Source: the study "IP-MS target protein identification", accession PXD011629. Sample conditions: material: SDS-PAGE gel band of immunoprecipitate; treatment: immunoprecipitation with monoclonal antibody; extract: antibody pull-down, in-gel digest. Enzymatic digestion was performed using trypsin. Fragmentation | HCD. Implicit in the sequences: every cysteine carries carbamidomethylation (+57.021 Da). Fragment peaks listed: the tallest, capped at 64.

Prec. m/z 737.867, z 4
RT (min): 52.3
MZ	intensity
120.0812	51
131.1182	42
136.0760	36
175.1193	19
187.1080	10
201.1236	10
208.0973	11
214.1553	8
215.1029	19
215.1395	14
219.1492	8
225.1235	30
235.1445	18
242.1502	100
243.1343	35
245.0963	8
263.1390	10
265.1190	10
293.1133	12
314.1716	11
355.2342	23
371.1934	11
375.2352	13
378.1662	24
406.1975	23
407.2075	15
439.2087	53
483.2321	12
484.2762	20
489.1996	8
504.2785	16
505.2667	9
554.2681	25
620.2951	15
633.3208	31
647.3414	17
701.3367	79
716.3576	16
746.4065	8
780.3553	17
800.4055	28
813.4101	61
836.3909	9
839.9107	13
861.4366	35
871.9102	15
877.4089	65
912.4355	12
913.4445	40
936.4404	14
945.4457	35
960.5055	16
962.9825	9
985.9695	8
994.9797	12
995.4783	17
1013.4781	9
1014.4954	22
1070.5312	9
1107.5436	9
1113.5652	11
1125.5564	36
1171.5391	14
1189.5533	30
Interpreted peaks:
242.1502,b(2)
877.4089,y(7)
813.4101,y(7)-CH4SO
439.2087,y(7)^2
120.0812,imm(F)
913.4445,y(16)-CH4SO^2
136.0760,imm(Y)
1125.5564,y(10)-CH4SO
945.4457,y(16)^2
243.1343,internal LE
861.4366,b(7)
633.3208,y(5)
1189.5533,y(10)
225.1235,b(2)-NH3
378.1662,internal YVD
406.1975,internal LEY
355.2342,b(3)
484.2762,b(4)
175.1193,y(1)
215.1029,internal VD
235.1445,internal YV-CO
647.3414,b(5)
995.4783,y(17)^2+i
780.3553,y(6)
716.3576,y(6)-CH4SO
504.2785,y(4)
960.5055,b(8)
407.2075,y(7)-CH4SO^2
871.9102,y(15)^2
936.4404,y(16)-H2O^2
215.1395,internal LE-CO
1171.5391,y(10)-H2O
375.2352,y(3)
839.9107,y(15)-CH4SO^2
483.2321,internal NRPD
293.1133,internal EY
994.9797,y(17)^2
371.1934,internal QLE
314.1716,internal VDV
187.1080,internal VD-CO
265.1190,internal EY-CO
201.1236,internal TV
263.1390,internal YV
962.9825,y(17)-CH4SO^2
836.3909,y(14)^2
505.2667,internal LEYV
746.4065,b(6)
214.1553,a(2)
245.0963,internal PM[Oxidation]
985.9695,y(17)-H2O^2
Interpretation: LQLEYVDVVFANRPDPNTPM[Oxidation]EETVR (confidence 99%)
Explained intensity: 80% | Cleavages seen: 17 of 24 | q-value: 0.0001 | Precursor neutral mass: 2947.439 Da